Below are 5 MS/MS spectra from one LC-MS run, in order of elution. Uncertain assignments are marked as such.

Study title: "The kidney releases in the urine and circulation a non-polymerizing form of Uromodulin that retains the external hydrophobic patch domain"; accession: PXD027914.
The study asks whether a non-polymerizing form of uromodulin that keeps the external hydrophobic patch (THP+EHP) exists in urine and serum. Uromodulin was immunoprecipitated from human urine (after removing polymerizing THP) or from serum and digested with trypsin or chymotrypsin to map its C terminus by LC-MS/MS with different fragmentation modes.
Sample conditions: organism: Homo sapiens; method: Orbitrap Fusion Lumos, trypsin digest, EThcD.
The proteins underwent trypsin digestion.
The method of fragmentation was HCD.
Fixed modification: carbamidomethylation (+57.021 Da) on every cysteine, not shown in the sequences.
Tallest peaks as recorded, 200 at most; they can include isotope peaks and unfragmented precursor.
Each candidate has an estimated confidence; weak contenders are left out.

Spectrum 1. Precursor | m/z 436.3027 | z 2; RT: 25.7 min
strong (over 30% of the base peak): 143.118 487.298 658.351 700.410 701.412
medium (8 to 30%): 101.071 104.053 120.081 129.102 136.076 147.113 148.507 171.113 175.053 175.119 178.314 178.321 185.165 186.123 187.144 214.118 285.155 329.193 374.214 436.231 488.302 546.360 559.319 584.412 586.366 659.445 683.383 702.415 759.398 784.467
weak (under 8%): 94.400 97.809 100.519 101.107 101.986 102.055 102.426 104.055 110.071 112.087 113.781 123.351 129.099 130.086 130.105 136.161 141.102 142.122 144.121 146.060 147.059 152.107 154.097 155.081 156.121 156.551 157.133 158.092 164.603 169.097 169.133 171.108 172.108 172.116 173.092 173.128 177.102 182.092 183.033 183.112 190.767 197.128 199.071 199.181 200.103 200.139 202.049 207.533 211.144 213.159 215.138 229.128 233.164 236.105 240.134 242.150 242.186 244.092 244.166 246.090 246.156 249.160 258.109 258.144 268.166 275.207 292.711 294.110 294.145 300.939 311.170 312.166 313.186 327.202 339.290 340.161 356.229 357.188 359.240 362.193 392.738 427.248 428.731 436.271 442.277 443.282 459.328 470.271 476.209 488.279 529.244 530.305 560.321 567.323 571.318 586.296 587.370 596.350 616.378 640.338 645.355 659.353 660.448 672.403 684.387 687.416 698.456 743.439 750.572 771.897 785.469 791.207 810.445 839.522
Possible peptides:
* LVISIAKK: likely, 70%
Matched peaks:
Imm-K: 101.11
y1-H2O: 129.10
y1-NH3: 130.09
y1-H2O isotope: 130.11
y1: 147.11
a2: 185.17
b2: 213.16
y2: 275.21
y4: 459.33
y5: 546.36
y6: 659.45
y6 isotope: 660.45

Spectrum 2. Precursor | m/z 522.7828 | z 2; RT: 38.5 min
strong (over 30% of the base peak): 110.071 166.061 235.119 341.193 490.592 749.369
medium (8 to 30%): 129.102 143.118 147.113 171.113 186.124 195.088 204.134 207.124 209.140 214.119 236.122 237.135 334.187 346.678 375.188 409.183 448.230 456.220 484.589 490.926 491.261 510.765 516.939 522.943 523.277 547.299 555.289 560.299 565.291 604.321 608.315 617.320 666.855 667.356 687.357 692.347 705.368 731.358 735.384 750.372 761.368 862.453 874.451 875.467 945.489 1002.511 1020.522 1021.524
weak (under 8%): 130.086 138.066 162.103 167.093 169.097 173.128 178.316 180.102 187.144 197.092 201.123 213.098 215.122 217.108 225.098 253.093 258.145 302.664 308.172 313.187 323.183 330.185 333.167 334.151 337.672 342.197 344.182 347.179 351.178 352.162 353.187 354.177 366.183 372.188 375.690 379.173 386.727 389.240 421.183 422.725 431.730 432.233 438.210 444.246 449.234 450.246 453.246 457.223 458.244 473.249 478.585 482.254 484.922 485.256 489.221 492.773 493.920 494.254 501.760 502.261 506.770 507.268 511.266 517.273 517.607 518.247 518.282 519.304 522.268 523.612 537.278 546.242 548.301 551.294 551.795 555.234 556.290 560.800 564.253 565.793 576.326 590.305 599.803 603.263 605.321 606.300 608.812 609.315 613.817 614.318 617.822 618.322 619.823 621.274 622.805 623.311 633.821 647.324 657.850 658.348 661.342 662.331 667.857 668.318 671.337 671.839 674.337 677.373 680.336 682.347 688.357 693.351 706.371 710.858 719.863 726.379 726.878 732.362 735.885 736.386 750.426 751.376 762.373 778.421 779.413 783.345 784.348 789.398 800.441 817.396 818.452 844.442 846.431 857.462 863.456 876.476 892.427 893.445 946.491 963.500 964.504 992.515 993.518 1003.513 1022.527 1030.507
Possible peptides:
* VALNEELEK: likely, 80%
Matched peaks:
y1-H2O: 129.10
y1-NH3: 130.09
a2: 143.12
y1: 147.11
b2: 171.11
y2-H2O: 258.15
y3: 389.24
y8++: 473.25
y5: 647.32
y6: 761.37
y6 isotope: 762.37
y7: 874.45
y8: 945.49
y8 isotope: 946.49

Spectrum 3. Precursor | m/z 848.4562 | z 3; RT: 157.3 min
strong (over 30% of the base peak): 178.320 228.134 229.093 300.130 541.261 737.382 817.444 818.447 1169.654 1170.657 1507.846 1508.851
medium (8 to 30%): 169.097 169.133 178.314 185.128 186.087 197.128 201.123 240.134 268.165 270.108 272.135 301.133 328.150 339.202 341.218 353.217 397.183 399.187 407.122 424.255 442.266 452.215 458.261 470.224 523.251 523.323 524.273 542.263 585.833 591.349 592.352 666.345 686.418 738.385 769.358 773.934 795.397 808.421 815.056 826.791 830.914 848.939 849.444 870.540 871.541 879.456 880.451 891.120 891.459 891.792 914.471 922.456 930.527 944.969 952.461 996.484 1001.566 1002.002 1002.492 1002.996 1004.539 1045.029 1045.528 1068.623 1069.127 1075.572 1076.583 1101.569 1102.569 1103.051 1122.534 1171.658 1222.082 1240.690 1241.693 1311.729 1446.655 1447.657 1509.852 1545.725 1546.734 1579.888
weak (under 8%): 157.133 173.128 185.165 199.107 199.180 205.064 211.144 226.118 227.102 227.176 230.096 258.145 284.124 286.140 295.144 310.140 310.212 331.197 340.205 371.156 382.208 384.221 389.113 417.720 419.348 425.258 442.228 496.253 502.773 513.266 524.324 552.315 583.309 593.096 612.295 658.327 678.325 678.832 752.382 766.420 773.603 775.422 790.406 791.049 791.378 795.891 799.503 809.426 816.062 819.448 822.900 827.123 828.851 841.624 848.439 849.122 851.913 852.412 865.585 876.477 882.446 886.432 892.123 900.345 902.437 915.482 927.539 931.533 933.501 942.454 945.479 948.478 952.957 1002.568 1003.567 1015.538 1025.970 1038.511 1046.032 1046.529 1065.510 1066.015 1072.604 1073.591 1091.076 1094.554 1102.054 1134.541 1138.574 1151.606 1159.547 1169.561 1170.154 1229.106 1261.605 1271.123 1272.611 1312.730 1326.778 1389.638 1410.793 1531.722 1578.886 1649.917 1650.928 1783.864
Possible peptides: not identified

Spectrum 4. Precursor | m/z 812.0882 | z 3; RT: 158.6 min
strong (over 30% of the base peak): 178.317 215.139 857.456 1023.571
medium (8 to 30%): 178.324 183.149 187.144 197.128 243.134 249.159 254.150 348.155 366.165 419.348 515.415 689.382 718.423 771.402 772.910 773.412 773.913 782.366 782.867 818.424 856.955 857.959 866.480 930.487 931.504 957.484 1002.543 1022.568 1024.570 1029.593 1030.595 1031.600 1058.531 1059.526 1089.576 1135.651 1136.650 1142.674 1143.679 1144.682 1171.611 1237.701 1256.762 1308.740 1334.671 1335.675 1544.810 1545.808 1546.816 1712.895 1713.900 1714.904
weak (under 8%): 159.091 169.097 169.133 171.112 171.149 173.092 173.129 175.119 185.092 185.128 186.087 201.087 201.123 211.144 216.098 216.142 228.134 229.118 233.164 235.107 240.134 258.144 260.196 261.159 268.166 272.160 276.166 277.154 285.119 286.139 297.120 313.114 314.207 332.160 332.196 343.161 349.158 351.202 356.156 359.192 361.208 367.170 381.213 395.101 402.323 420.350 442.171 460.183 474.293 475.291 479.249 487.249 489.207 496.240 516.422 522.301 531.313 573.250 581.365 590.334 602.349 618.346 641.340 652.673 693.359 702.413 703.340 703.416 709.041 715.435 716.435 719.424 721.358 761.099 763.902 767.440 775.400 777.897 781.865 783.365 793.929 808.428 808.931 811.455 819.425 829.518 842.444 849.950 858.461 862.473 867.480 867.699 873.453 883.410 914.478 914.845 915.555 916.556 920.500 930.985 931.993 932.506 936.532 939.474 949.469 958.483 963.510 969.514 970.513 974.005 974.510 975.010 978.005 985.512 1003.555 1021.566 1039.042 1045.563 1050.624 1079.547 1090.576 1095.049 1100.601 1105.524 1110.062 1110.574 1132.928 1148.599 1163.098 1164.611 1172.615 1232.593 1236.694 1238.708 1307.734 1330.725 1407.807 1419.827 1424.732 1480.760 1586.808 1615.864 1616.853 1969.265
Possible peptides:
* GIFSVNDNGSLGALSAIEASGLDVK: very likely, 90%
Matched peaks:
b2: 171.11
y3: 361.21
y4: 474.29
y5: 531.31
y6: 618.35
y7: 689.38
y8: 818.42
y8 isotope: 819.43
y18-H2O++: 842.44
y9-NH3: 914.48
y9: 931.50
y9 isotope: 932.51
y10-NH3: 985.51
y10: 1002.54
y10 isotope: 1003.56
y11: 1089.58
y11 isotope: 1090.58
b13: 1232.59
y14: 1330.73
Likely interfering peptide: LTGSGASFPAPIYLTWFKDFSK [z=3] - b2 215.14, b3 272.16, b4 359.19, y3 381.21, b6 487.25, y4 496.24, y6 771.40, y7 957.48, y8 1058.53, y9 1171.61, y10 1334.67, y12 1544.81, y14 1712.90

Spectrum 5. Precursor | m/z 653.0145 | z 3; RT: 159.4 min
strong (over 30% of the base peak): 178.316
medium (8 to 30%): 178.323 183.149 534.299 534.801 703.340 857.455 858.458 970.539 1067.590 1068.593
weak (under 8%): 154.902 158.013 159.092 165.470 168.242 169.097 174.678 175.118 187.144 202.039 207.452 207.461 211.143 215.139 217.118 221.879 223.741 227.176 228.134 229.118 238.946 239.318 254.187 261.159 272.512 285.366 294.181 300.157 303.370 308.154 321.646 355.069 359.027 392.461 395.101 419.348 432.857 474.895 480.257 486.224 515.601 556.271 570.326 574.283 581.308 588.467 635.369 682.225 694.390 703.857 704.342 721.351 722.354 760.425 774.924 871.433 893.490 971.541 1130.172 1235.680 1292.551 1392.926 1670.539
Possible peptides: no peptide assigned